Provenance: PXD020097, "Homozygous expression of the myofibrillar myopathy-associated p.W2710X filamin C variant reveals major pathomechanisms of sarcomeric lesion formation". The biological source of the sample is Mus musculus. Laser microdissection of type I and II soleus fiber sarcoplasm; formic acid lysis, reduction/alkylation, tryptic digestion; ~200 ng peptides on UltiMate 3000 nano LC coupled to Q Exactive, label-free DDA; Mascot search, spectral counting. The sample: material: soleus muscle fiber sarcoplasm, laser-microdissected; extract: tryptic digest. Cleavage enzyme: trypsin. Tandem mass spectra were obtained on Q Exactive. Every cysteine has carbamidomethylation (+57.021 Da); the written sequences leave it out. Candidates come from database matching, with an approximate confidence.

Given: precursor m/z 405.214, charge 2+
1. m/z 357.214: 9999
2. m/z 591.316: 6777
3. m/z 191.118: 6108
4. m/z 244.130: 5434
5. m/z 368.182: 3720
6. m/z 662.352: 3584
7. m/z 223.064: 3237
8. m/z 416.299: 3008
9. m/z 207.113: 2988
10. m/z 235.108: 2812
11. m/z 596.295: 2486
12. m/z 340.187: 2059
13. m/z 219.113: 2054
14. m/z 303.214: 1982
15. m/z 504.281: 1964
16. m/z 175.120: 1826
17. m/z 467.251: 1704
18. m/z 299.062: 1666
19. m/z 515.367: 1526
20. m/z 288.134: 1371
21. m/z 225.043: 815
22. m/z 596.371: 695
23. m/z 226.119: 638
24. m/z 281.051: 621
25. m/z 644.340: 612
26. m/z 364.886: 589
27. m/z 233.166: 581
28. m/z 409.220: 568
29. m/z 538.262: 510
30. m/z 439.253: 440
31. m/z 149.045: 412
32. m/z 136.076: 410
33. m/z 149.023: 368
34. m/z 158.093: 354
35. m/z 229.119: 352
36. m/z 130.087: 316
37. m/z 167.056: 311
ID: FASFIN[Ammonia-loss]K
Assignment confidence: leaning, 75%
Other possibilities: something unlisted (doubtful, 25%)
Observed mass: 808.413 Da
Ion assignments:
1. m/z 357.214: 9999 [y3]
2. m/z 591.316: 6777 [y5]
3. m/z 191.118: 6108 [a2]
4. m/z 244.130: 5434 [y2]
5. m/z 368.182: 3720 [n/a]
6. m/z 662.352: 3584 [y6]
7. m/z 223.064: 3237 [n/a]
8. m/z 416.299: 3008 [n/a]
9. m/z 207.113: 2988 [internal-SF-28]
10. m/z 235.108: 2812 [internal-SF]
11. m/z 596.295: 2486 [n/a]
12. m/z 340.187: 2059 [y3-17]
13. m/z 219.113: 2054 [b2]
14. m/z 303.214: 1982 [n/a]
15. m/z 504.281: 1964 [y4]
16. m/z 175.120: 1826 [n/a]
17. m/z 467.251: 1704 [n/a]
18. m/z 299.062: 1666 [n/a]
19. m/z 515.367: 1526 [n/a]
20. m/z 288.134: 1371 [b3-18]
21. m/z 225.043: 815 [n/a]
22. m/z 596.371: 695 [n/a]
23. m/z 226.119: 638 [y2-18]
24. m/z 281.051: 621 [n/a]
25. m/z 644.340: 612 [y6-18]
26. m/z 364.886: 589 [n/a]
27. m/z 233.166: 581 [n/a]
28. m/z 409.220: 568 [n/a]
29. m/z 538.262: 510 [n/a]
30. m/z 439.253: 440 [n/a]
31. m/z 149.045: 412 [n/a]
32. m/z 136.076: 410 [n/a]
33. m/z 149.023: 368 [n/a]
34. m/z 158.093: 354 [n/a]
35. m/z 229.119: 352 [n/a]
36. m/z 130.087: 316 [y1-17]
37. m/z 167.056: 311 [n/a]